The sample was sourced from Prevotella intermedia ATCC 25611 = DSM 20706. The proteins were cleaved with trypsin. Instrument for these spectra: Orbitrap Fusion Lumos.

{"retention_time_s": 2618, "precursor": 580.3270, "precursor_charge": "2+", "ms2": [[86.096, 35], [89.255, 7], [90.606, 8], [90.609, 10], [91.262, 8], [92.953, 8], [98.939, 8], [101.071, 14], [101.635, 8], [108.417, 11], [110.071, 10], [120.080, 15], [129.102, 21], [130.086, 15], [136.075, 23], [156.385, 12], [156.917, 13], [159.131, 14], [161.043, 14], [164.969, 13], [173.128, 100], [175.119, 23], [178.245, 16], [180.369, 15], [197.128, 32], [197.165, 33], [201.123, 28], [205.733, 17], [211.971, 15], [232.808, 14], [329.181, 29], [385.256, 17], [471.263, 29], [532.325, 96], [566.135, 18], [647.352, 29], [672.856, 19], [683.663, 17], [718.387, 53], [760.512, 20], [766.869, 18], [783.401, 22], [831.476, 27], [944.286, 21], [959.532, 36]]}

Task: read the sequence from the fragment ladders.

The 2+ precursor at m/z 580.3270 corresponds to a neutral mass of 1158.639 Da.

Stepping through the y ions from the C-terminus, beginning from water plus a proton (19.018):
y1 175.119: +156.101 = R
y3 385.256: +210.137 = a mass that would fit L/I + P
y4 532.325: +147.069 = F
y5 647.352: +115.027 = D
y6 718.387: +71.035 = A
y7 831.476: +113.089 = L/I
y8 959.532: +128.056 = Q
Final y -> MH+: 200.11 = a mass that would fit L/I + S, or T + V

b fragments, read from the N-terminus, starting with one proton (1.007):
b2 201.123: +200.116 = a mass that would fit L/I + S, or T + V
b3 329.181: +128.058 = Q

Result: [gap 200.116]QLADF[gap 210.137]R, incomplete where a mass is shown. Each L may be isoleucine.

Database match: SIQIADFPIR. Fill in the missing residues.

200.116 = SI (calculated 200.116)
210.137 = PI (calculated 210.137)
Peptide mass: 1158.640 Da (calculated).

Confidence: 99%
Ions assigned: 175.119 -> y1; 385.256 -> y3; 532.325 -> y4; 647.352 -> y5; 718.387 -> y6; 831.476 -> y7; 959.532 -> y8; 201.123 -> b2; 329.181 -> b3; 471.263 -> y8-H2O++; 173.128 -> a2; 86.096 -> imm(L/I); 101.071 -> imm(Q); 120.080 -> imm(F)